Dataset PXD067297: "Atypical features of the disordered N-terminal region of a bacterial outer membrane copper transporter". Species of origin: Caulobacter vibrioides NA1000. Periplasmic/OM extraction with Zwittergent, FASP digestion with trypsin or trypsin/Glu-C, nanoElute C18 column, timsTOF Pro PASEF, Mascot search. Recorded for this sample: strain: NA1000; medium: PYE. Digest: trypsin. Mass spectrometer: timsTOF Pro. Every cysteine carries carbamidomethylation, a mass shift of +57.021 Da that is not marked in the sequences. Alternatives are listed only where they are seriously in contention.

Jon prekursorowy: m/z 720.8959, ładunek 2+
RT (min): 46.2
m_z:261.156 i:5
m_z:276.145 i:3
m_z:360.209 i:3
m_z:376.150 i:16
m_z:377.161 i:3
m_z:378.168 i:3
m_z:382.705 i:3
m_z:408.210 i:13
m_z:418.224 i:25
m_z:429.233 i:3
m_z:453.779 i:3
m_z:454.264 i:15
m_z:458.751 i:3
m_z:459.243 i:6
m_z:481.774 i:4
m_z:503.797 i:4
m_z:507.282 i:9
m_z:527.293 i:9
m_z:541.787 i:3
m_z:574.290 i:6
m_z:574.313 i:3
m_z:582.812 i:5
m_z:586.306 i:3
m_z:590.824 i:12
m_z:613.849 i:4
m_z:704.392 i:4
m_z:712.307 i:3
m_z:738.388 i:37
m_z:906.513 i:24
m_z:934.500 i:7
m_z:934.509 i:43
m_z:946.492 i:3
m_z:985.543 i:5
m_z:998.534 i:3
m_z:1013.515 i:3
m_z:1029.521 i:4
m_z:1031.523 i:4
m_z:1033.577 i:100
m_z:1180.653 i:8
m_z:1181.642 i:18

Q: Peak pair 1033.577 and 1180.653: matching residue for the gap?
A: Here the gap is 147.076, a match for phenylalanine (F) with its residue mass of 147.068.

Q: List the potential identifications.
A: AAIRDPNPVVFLE
Confidence: 0.99

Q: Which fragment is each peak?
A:
y3: 408.210
b8 2+: 418.224
b9-H2O 2+: 458.751
b9-NH3 2+: 459.243
y4: 507.282
b5: 527.293
b11 2+: 590.824
b7: 738.388
a9: 906.513
b9: 934.509
y9: 1029.521
b10: 1033.577
b11: 1180.653

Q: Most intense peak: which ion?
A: That peak, m/z 1033.577, is b10: the first 10 residues (AAIRDPNPVV), charge 1+.

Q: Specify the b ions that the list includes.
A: b5, b7, b8, b9, b10 and b11.

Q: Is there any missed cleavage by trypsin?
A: No cut occurred after R4, so the count is 1.

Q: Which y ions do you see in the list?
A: y3, y4 and y9.